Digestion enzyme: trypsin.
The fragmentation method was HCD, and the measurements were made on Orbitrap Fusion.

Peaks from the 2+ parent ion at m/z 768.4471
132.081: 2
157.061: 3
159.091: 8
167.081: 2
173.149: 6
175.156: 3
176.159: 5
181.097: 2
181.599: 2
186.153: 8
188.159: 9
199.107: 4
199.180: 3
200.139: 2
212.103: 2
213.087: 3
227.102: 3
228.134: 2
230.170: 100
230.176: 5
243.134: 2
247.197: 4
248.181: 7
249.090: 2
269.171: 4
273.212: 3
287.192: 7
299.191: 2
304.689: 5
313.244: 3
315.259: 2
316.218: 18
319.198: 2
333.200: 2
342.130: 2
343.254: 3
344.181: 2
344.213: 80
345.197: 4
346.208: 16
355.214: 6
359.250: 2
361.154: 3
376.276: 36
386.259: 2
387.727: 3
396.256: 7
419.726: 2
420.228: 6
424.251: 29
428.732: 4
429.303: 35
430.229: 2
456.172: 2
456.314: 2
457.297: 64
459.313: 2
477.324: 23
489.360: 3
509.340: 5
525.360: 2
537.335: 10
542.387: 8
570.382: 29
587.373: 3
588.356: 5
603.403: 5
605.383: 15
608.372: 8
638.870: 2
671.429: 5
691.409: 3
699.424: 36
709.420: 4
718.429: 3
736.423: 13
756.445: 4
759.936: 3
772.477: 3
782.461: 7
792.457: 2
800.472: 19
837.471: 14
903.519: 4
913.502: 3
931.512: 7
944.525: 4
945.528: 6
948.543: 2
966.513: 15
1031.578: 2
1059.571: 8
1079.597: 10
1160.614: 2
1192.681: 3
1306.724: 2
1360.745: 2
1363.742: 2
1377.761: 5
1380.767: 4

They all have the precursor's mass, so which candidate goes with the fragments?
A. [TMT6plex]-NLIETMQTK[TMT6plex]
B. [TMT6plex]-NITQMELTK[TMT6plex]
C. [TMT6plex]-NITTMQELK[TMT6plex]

Candidate A.

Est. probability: 99%
Fragment ions: 376.276 = y1; 477.324 = y2; 605.383 = y3; 736.423 = y4; 837.471 = y5; 966.513 = y6; 1079.597 = y7; 1192.681 = y8; 344.213 = b1; 457.297 = b2; 570.382 = b3; 699.424 = b4; 800.472 = b5; 931.512 = b6; 1059.571 = b7; 1160.614 = b8; 359.250 = y1-NH3; 459.313 = y2-H2O; 587.373 = y3-H2O; 588.356 = y3-NH3; 782.461 = b5-H2O; 913.502 = b6-H2O; 316.218 = a1; 429.303 = a2; 542.387 = a3; 671.429 = a4; 772.477 = a5; 903.519 = a6; 1031.578 = a7; 759.936 = prec-NH3^2+; 243.134 = internal IE; 344.181 = internal IET; 361.154 = internal TMQ; 230.170 = intact tag
Probable co-eluting peptide: [TMT6plex]-GHIATM[Oxidation]LNSWPEDNIK[TMT6plex] (3+, m/z 767.41): 424.251 = b2; 489.360 = y2; 537.335 = b3; 603.403 = y3; 608.372 = b4; 709.420 = b5; 718.429 = y4; 944.525 = y6